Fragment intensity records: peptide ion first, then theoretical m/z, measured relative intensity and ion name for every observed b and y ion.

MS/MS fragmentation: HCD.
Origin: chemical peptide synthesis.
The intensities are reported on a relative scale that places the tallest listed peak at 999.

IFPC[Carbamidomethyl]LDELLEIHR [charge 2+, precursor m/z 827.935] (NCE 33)
175.119 132 y1
261.160 82 b2
312.178 125 y2
358.213 3 b3
425.262 134 y3
512.775 4 y8++
518.243 8 b4
554.305 160 y4
569.317 11 y9++
649.332 140 y10++
667.389 192 y5
697.858 999 y11++
771.393 100 y12++
780.473 156 y6
875.397 8 b7
909.515 176 y7
988.481 6 b8
1024.542 314 y8
1137.626 289 y9
1230.608 4 b10
1297.657 153 y10
1394.710 304 y11
1541.778 4 y12

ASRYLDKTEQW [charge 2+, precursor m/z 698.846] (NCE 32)
159.076 33 b2
205.097 169 y1
315.178 79 b3
333.156 149 y2
468.251 164 b8++
478.241 85 b4
532.772 178 b9++
591.325 255 b5
596.801 289 b10++
691.341 58 y5
706.352 999 b6
834.447 424 b7
935.495 105 b8
1064.537 360 b9
1192.596 58 b10

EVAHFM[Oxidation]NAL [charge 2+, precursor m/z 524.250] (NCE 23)
132.102 425 y1
203.139 207 y2
229.118 93 b2
300.155 61 b3
317.182 55 y3
366.163 15 b6++
423.184 690 b7++
437.214 42 b4
458.703 999 b8++
464.217 16 y4
584.283 37 b5
611.286 16 y5
731.318 201 b6
748.345 26 y6
819.382 140 y7
845.361 700 b7
916.398 655 b8

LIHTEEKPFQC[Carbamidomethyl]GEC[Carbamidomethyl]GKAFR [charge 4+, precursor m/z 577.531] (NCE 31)
175.119 143 y1
227.175 109 b2
261.163 36 y4++
289.674 40 y5++
322.187 58 y2
364.234 384 b3
369.689 257 y6++
393.224 264 y3
462.721 88 y8++
486.220 386 y12+++
528.919 86 y13+++
542.737 289 y9++
548.295 195 b9++
571.933 218 y14+++
594.325 58 b5
606.766 208 y10++
612.325 150 b10++
614.947 142 y15+++
648.629 851 y16+++
680.300 232 y11++
694.316 999 y17+++
723.367 135 b6
728.827 605 y12++
732.010 55 y18+++
738.372 144 y6
785.372 84 b13++
792.874 76 y13++
857.395 85 y14++
921.917 64 y15++
924.436 80 y8
972.441 111 y16++
1084.466 88 y9

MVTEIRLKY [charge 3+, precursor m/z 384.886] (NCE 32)
182.081 243 y1
231.116 22 b2
290.184 225 y4++
310.176 132 y2
346.726 53 y5++
411.248 23 y6++
461.771 176 y7++
579.361 999 y4
692.445 445 y5
821.488 387 y6
922.536 311 y7

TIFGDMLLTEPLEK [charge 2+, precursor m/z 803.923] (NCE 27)
147.113 82 y1
215.139 877 b2
276.155 88 y2
362.207 107 b3
389.239 13 y3
419.229 18 b4
486.292 865 y4
534.256 100 b5
615.335 257 y5
665.296 89 b6
696.858 234 y12++
716.383 788 y6
778.380 100 b7
829.467 999 y7
891.464 33 b8
942.551 547 y8
992.512 25 b9
1073.591 246 y9
1188.618 181 y10
1245.640 572 y11
1392.708 992 y12

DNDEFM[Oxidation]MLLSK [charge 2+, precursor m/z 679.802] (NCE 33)
147.113 341 y1
230.077 614 b2
234.145 999 y2
345.104 397 b3
347.229 660 y3
443.232 64 y7++
460.313 275 y4
474.147 94 b4
591.353 387 y5
621.215 19 b5
738.389 399 y6
768.250 27 b6
885.457 479 y7
899.291 15 b7
1014.500 198 y8
1129.527 212 y9

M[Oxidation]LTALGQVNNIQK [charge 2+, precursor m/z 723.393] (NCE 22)
147.113 93 y1
261.127 413 b2
275.171 154 y2
362.174 209 b3
388.255 53 y3
433.212 241 b4
450.749 4 y8++
502.298 69 y4
507.291 17 y9++
542.809 9 y10++
546.296 397 b5
593.333 108 y11++
603.317 64 b6
616.341 222 y5
649.875 9 y12++
715.410 252 y6
731.376 77 b7
830.444 101 b8
843.468 140 y7
900.490 999 y8
944.487 29 b9
1013.574 346 y9
1058.530 30 b10
1084.611 321 y10
1171.614 83 b11
1185.659 373 y11
1298.743 13 y12
1299.673 69 b12

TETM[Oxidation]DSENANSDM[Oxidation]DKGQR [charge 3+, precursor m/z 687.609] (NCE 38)
175.119 332 y1
231.098 845 b2
302.164 44 y5++
303.178 117 y2
332.145 144 b3
360.199 939 y3
375.682 149 y6++
433.195 46 y7++
476.711 128 y8++
488.294 999 y4
533.733 211 y9++
569.251 138 y10++
603.321 303 y5
626.273 162 y11++
690.794 131 y12++
734.310 187 y13++
750.356 216 y6
791.824 188 y14++
865.383 181 y7
952.415 304 y8
1066.458 337 y9
1137.495 170 y10
1251.538 118 y11

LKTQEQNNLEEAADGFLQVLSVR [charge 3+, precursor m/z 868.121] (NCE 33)
175.119 523 y1
242.186 235 b2
361.219 971 y3
474.303 740 y4
535.285 165 b9++
573.372 444 y5
664.328 280 b11++
701.430 976 y6
814.515 856 y7
821.389 180 b15++
956.480 354 b8
961.583 252 y8
1018.604 910 y9
1069.564 315 b9
1133.631 999 y10
1204.668 378 y11
1275.706 214 y12

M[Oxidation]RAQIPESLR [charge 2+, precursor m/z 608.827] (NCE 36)
175.119 570 y1
288.203 47 y2
301.169 12 y5++
304.144 17 b2
375.181 29 b3
375.235 388 y3
503.239 42 b4
504.278 35 y4
535.309 356 y9++
601.330 999 y5
616.324 190 b5
714.414 217 y6
842.473 195 y7
913.510 541 y8
929.451 35 b8
1042.535 14 b9

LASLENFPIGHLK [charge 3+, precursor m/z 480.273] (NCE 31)
147.113 206 y1
185.128 345 b2
260.197 105 y2
272.160 70 b3
332.711 245 y6++
406.245 28 y7++
454.277 215 y4
514.287 60 b5
527.788 61 y9++
567.361 137 y5
584.330 28 y10++
627.846 98 y11++
628.330 156 b6
663.364 74 y12++
664.414 999 y6
811.482 107 y7
925.525 135 y8
1054.568 122 y9

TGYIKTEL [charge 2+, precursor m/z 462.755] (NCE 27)
132.102 430 y1
159.076 662 b2
261.145 23 y2
302.189 11 y5++
322.140 430 b3
332.687 10 b6++
362.192 108 y3
383.721 209 y6++
397.208 53 b7++
412.232 15 y7++
435.224 73 b4
490.287 902 y4
563.319 125 b5
603.371 999 y5
664.366 113 b6
766.435 594 y6
793.409 232 b7
823.456 564 y7